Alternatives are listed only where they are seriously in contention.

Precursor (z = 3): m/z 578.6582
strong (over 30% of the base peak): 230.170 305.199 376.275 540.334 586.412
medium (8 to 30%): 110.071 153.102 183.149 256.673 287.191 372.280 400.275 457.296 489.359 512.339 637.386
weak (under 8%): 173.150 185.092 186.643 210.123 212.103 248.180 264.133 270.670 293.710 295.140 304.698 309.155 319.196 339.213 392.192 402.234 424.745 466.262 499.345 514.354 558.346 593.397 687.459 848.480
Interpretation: [+229.1629]-GIGT[+79.9663]PPNTTPIK[+229.1629] (confidence 0.99)
Mods: a TMT 6/10/11-plex tag on the N-terminus, phosphorylation on T4 and a TMT 6/10/11-plex tag on K12 | Formula: C69[13C]8H131N16[15N]2O24P | Monoisotopic mass: 1732.9530 Da | Backbone bonds with an ion: 7 of 11 | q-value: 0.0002 | Source protein: Histone-lysine N-methyltransferase NSD2 (NSD2, O96028) | Neutral mass: 1732.953 Da | Order not fixed by the main ion series: T4-T8
Assigned peaks: 376.275 is y1, 489.359 is y2, 586.412 is y3, 293.710 is y3++, 687.459 is y4, 287.191 is b1, 400.275 is b2, 457.296 is b3, 540.334 is b4-H3PO4, 637.386 is b5-H3PO4, 848.480 is b7-H3PO4, 372.280 is a2, 212.103 is internal PN, 309.155 is internal PPN, 230.170 is whole tag

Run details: This sample is of Homo sapiens origin. The sample: strain: HuCCT1; material: biliary tract cancer cells; extract: IMAC phosphopeptide enrichment. The digest was prepared with trypsin. Instrument used: Q Exactive.